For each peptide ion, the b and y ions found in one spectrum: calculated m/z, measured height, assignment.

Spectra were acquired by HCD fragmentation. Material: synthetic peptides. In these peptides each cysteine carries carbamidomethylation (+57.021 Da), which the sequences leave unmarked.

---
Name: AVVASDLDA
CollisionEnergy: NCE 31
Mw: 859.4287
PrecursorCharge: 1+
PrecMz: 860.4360
ions:
  - [171.113, 59, "b2"]
  - [205.082, 7, "y2"]
  - [270.181, 100, "b3"]
  - [318.166, 7, "y3"]
  - [341.218, 45, "b4"]
  - [428.250, 8, "b5"]
  - [520.225, 4, "y5"]
  - [543.277, 22, "b6"]
  - [591.262, 4, "y6"]
  - [656.361, 5, "b7"]
  - [690.330, 3, "y7"]
  - [771.388, 2, "b8"]

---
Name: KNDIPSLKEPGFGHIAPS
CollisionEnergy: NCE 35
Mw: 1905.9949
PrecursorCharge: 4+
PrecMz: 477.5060
ions:
  - [106.050, 6, "y1"]
  - [203.103, 65, "y2"]
  - [243.145, 7, "b2"]
  - [274.140, 4, "y3"]
  - [358.172, 26, "b3"]
  - [471.256, 55, "b4"]
  - [507.600, 100, "b14^3+"]
  - [513.285, 23, "b9^2+"]
  - [545.295, 16, "b15^3+"]
  - [561.811, 1, "b10^2+"]
  - [568.309, 10, "b5"]
  - [568.974, 19, "b16^3+"]
  - [581.304, 6, "y6"]
  - [590.322, 8, "b11^2+"]
  - [626.838, 2, "y12^2+"]
  - [655.341, 13, "b6"]
  - [670.354, 1, "y13^2+"]
  - [692.367, 49, "b13^2+"]
  - [760.896, 45, "b14^2+"]
  - [768.425, 17, "b7"]
  - [882.447, 3, "y9"]
  - [896.520, 3, "b8"]
  - [1025.563, 3, "b9"]

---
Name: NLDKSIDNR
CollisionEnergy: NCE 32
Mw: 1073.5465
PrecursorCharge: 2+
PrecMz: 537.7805
ions:
  - [175.119, 8, "y1"]
  - [228.134, 34, "b2"]
  - [289.162, 100, "y2"]
  - [343.161, 12, "b3"]
  - [366.704, 13, "y6^2+"]
  - [404.189, 11, "y3"]
  - [424.217, 26, "y7^2+"]
  - [471.256, 3, "b4"]
  - [480.759, 18, "y8^2+"]
  - [517.273, 18, "y4"]
  - [558.288, 5, "b5"]
  - [604.305, 75, "y5"]
  - [671.372, 1, "b6"]
  - [732.400, 38, "y6"]
  - [786.399, 21, "b7"]
  - [847.427, 73, "y7"]
  - [960.511, 2, "y8"]

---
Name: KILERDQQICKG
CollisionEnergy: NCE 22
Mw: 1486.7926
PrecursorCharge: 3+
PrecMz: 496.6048
ions:
  - [204.134, 4, "y2"]
  - [242.186, 4, "b2"]
  - [378.224, 4, "b6^2+"]
  - [506.283, 4, "b8^2+"]
  - [562.825, 12, "b9^2+"]
  - [567.272, 8, "y9^2+"]
  - [623.814, 100, "y10^2+"]
  - [642.840, 27, "b10^2+"]
  - [680.356, 96, "y11^2+"]

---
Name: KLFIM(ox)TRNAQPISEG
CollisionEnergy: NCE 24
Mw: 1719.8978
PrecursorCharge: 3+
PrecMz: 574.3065
ions:
  - [205.082, 6, "y2"]
  - [292.114, 21, "y3"]
  - [502.251, 11, "y5"]
  - [546.305, 3, "b9^2+"]
  - [610.334, 100, "b10^2+"]
  - [658.861, 18, "b11^2+"]
  - [715.403, 65, "b12^2+"]
  - [750.422, 14, "b6"]
  - [758.919, 28, "b13^2+"]
  - [823.440, 6, "b14^2+"]
  - [1219.662, 2, "b10"]

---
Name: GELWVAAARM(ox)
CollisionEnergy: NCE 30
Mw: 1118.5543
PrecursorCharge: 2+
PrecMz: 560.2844
ions:
  - [166.053, 3, "y1"]
  - [187.071, 24, "b2"]
  - [300.155, 31, "b3"]
  - [322.154, 5, "y2"]
  - [393.191, 13, "y3"]
  - [410.710, 4, "y7^2+"]
  - [464.229, 28, "y4"]
  - [467.252, 2, "y8^2+"]
  - [486.235, 23, "b4"]
  - [535.266, 100, "y5"]
  - [585.303, 6, "b5"]
  - [634.334, 89, "y6"]
  - [656.340, 2, "b6"]
  - [727.377, 1, "b7"]
  - [820.413, 36, "y7"]
  - [933.497, 5, "y8"]
  - [954.516, 2, "b9"]

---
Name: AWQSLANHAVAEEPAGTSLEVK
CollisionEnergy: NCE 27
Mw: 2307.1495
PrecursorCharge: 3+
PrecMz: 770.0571
ions:
  - [147.113, 5, "y1"]
  - [246.181, 5, "y2"]
  - [258.124, 31, "b2"]
  - [386.182, 9, "b3"]
  - [451.253, 69, "y9^2+"]
  - [473.214, 5, "b4"]
  - [490.241, 9, "b9^2+"]
  - [539.775, 7, "b10^2+"]
  - [575.294, 2, "b11^2+"]
  - [639.815, 13, "b12^2+"]
  - [704.336, 7, "b13^2+"]
  - [733.409, 20, "y7"]
  - [769.396, 56, "y15^2+"]
  - [804.446, 18, "y8"]
  - [861.936, 9, "y17^2+"]
  - [901.499, 100, "y9"]
  - [908.437, 5, "b8"]
  - [918.479, 11, "y18^2+"]
  - [961.995, 35, "y19^2+"]
  - [979.474, 9, "b9"]
  - [1026.024, 31, "y20^2+"]
  - [1030.542, 11, "y10"]
  - [1078.543, 27, "b10"]
  - [1149.580, 9, "b11"]
  - [1159.584, 11, "y11"]
  - [1230.621, 20, "y12"]
  - [1278.623, 11, "b12"]
  - [1329.690, 5, "y13"]
  - [1407.665, 22, "b13"]

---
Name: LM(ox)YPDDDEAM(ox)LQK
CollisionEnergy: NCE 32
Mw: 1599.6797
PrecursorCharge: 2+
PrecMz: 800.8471
ions:
  - [147.113, 4, "y1"]
  - [261.127, 100, "b2"]
  - [275.171, 4, "y2"]
  - [388.255, 6, "y3"]
  - [424.190, 16, "b3"]
  - [535.291, 6, "y4"]
  - [589.256, 24, "y10^2+"]
  - [606.328, 7, "y5"]
  - [670.787, 14, "y11^2+"]
  - [735.371, 5, "y6"]
  - [850.398, 5, "y7"]
  - [965.424, 6, "y8"]
  - [1066.403, 2, "b9"]
  - [1080.451, 8, "y9"]
  - [1177.504, 41, "y10"]
  - [1340.568, 15, "y11"]

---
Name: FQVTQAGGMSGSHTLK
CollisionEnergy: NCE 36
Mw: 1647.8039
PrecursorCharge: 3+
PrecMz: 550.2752
ions:
  - [147.113, 35, "y1"]
  - [260.197, 11, "y2"]
  - [276.134, 100, "b2"]
  - [361.245, 16, "y3"]
  - [365.198, 14, "y7^2+"]
  - [375.203, 16, "b3"]
  - [459.229, 5, "y9^2+"]
  - [476.250, 5, "b4"]
  - [487.740, 4, "y10^2+"]
  - [498.303, 17, "y4"]
  - [585.336, 7, "y5"]
  - [604.309, 15, "b5"]
  - [642.357, 37, "y6"]
  - [729.389, 75, "y7"]
  - [789.389, 5, "b8"]
  - [860.429, 18, "y8"]
  - [917.451, 23, "y9"]
  - [974.472, 61, "y10"]
  - [1045.510, 54, "y11"]
  - [1274.616, 4, "y13"]